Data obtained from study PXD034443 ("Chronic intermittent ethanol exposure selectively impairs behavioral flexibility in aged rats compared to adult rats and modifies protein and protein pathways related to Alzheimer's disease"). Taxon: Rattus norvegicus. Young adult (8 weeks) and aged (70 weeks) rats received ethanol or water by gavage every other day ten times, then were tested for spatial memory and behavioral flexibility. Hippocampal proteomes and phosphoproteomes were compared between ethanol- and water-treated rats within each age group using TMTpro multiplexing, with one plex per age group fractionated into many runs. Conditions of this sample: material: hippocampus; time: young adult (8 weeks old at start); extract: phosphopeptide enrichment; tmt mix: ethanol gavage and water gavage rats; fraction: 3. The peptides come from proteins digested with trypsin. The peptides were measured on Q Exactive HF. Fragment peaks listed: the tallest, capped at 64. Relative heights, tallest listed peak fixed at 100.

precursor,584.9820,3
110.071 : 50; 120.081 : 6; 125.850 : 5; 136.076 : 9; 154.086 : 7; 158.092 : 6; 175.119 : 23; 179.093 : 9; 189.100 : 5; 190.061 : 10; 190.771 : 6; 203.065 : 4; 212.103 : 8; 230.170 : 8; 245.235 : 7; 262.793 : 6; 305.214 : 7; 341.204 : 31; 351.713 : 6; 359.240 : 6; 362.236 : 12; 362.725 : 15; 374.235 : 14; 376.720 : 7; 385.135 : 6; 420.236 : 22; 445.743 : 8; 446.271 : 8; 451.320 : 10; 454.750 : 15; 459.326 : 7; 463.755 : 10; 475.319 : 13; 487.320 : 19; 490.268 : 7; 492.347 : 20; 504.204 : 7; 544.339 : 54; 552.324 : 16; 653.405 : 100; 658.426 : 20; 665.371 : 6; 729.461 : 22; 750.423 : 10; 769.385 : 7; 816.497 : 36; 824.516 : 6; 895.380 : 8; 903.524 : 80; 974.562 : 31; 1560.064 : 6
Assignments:
175.119: y1 +R
359.240: y3 +LA
446.271: y4 +S
658.426: y6 +IV
729.461: y7 +A
816.497: y8 +S
903.524: y9 +S
974.562: y10 +A
362.236: b1 +[TMTpro]-G
475.319: b2 +I
158.092: y1-17
544.339: b3-98
341.204: b4-98^2
376.720: b5-98^2
420.236: b6-98^2
463.755: b7-98^2
552.324: precursor-98^3
110.071: imm. H
305.214: cleaved tag
Possible identities:
1. [TMTpro]-GIS[Phospho]HASSAIVSLAR	confident
Theoretical neutral mass: 1751.9256 Da | Intensity explained: 55% | Order taken from the database: S3-H4, I9-V10, L12-A13